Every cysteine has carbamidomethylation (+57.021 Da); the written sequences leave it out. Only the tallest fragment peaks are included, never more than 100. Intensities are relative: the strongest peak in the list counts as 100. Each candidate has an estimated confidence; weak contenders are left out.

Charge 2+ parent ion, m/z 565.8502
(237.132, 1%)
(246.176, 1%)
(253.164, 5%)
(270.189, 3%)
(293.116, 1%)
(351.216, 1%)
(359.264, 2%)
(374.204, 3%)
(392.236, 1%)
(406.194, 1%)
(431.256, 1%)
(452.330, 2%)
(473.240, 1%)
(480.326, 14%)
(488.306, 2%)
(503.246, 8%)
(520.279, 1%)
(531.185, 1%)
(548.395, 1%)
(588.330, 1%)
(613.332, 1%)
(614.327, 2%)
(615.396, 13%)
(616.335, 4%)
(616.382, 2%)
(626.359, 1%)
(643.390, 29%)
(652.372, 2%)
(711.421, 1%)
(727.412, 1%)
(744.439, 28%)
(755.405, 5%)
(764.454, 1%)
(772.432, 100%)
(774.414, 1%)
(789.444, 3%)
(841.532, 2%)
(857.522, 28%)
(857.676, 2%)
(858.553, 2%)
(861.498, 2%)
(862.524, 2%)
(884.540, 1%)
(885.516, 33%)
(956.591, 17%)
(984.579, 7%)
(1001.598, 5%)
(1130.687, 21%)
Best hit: LRPLYELVK (0.99)
Chemical formula: C54H91N13O13; Cleavages seen: 7 of 8; Order not fixed by the main ion series: L1-R2
Assignments:
- 246.176: y2
- 253.164: b2-NH3
- 270.189: b2
- 359.264: y3
- 374.204: internal-PLY
- 406.194: internal-LYE
- 431.256: y7^2
- 452.330: a4
- 480.326: b4
- 488.306: y4
- 503.246: internal-PLYE
- 615.396: a5
- 616.335: internal-PLYEL
- 626.359: b5-NH3
- 643.390: b5
- 744.439: a6
- 755.405: b6-NH3
- 764.454: y6
- 772.432: b6
- 857.522: a7
- 861.498: y7
- 885.516: b7
- 956.591: a8
- 984.579: b8
- 1130.687: prec

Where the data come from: Proteolysis was carried out with trypsin. The instrument used was timsTOF Pro.